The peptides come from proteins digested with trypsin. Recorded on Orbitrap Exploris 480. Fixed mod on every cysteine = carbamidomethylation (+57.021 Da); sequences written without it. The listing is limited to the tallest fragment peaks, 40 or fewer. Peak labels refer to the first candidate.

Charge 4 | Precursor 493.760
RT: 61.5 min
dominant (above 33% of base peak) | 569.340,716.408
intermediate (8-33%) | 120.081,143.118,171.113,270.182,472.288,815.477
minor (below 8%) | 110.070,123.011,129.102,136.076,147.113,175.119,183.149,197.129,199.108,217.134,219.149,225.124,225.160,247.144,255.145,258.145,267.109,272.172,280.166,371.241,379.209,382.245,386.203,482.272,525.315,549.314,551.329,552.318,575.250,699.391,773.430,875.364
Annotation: 110.070 is imm. H; 120.081 is imm. F; 129.102 is y1-H2O; 147.113 is y1; 258.145 is y2-NH3; 386.203 is y3-H2O; 875.364 is b7
Candidates, best first:
1. AQHFDFEKPILELEQK (possible, 60%)
2. other (possible, 40%)
Precursor neutral mass: 1971.011 Da